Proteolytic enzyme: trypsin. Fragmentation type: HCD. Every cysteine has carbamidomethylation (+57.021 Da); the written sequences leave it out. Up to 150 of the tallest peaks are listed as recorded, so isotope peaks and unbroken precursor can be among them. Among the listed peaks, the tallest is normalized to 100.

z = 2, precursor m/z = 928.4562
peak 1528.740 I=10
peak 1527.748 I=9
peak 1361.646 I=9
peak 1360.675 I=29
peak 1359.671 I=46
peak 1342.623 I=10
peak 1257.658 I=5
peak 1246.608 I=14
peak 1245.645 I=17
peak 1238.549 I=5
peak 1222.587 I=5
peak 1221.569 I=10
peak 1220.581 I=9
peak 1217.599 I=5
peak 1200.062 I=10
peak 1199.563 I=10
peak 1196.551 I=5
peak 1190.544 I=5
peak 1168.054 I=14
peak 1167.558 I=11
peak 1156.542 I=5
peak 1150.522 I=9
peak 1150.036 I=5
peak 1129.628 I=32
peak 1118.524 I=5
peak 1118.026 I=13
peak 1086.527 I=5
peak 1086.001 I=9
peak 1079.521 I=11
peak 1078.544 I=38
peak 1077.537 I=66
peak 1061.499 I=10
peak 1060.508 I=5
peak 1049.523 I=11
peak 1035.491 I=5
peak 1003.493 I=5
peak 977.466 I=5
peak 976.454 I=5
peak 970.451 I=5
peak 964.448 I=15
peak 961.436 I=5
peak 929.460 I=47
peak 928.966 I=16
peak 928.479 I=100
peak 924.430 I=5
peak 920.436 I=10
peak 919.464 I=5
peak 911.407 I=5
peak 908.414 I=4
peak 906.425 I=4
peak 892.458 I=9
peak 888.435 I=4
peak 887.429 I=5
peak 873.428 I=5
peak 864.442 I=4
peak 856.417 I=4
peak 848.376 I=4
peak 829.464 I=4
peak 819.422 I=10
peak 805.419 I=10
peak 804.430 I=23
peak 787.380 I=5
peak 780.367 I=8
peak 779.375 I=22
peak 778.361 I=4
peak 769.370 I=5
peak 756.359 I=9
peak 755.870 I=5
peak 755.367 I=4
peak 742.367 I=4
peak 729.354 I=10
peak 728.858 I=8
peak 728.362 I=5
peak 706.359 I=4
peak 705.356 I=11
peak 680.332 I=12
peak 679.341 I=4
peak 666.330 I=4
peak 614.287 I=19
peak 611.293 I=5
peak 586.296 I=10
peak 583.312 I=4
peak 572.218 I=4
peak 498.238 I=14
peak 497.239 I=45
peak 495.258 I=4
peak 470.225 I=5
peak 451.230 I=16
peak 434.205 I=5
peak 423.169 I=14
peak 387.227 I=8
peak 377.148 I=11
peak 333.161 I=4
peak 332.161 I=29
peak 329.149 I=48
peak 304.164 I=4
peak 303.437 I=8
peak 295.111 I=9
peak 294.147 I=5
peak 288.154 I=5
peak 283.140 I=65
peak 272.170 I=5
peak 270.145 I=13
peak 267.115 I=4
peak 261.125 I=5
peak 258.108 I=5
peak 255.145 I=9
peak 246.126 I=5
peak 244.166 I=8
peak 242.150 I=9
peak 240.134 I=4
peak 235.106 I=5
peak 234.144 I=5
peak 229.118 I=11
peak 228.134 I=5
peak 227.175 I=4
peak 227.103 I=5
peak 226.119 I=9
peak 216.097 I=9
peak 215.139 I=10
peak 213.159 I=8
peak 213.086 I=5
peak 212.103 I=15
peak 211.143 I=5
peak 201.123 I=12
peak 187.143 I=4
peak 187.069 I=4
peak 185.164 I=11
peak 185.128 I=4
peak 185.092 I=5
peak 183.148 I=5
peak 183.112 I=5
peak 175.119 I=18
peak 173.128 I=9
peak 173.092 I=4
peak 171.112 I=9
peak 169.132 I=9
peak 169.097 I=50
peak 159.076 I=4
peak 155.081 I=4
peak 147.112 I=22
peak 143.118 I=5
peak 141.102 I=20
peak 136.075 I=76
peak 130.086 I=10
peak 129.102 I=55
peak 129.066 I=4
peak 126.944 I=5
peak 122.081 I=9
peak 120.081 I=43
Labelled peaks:
| m/z | ion |
|---|---|
| 136.075 | Y immonium |
| 1077.537 | b9 |
| 283.140 | internal PAN |
| 329.149 | y2 |
| 1359.671 | b12 |
| 497.239 | y4 |
| 120.081 | F immonium |
| 1078.544 | b9 iso1 |
| 1360.675 | b12 iso1 |
| 332.161 | internal PAY |
| 804.430 | b7 |
| 779.375 | y7 |
| 1245.645 | b11 |
| 451.230 | internal PANPA |
| 964.448 | b8 |
| 498.238 | y4 iso1 |
| 680.332 | b12^2 |
| 705.356 | b6 |
| 729.354 | b13^2 iso1 |
| 1342.623 | b12-NH3 |
| 1528.740 | b14 iso1 |
| 1361.646 | y12-NH3 |
| 892.458 | y8 |
| 1527.748 | b14 |
| 728.858 | b13^2 |
| 611.293 | y5 |
| 1060.508 | b9-NH3 |
| 755.870 | b14-NH3^2 |
| 919.464 | precursor-H2O^2 |
| 333.161 | internal PAY iso1 |
| 755.367 | b14-H2O^2 |
| 706.359 | b6 iso1 |
Rank 1: KYEGNLVCLPANPAYF 99%
Theoretical neutral mass: 1854.8975 Da | Precursor error: +0.2 ppm | Intensity explained: 39% | Bond coverage: 8 of 15 | Measured neutral mass: 1854.898 Da | Order taken from the database: K1-L6, P10-A11, Y15-F16